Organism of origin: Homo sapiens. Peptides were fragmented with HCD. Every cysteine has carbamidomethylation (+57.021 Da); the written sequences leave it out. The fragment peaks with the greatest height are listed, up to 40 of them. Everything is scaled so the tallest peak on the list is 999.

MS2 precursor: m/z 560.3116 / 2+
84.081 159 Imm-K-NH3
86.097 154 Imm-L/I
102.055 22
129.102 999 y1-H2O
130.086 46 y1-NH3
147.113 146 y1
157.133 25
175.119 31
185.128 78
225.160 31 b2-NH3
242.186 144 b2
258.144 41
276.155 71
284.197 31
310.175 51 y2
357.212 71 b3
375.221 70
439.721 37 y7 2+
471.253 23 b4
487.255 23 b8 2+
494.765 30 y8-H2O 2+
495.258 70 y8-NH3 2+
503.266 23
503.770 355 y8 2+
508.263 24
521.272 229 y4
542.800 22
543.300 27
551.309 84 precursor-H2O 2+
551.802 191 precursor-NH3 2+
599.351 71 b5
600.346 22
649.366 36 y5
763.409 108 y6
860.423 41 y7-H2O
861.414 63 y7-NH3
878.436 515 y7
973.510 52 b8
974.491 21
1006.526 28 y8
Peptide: LKDNKPNYK
Chance of being right: 99%
Could also be: none found
Modifications: none | Calculated mass: 1118.6084 Da | Precursor mass error: +0.2 ppm | Bond coverage: 7 of 8 | Species: Homo sapiens | Measured neutral mass: 1118.609 Da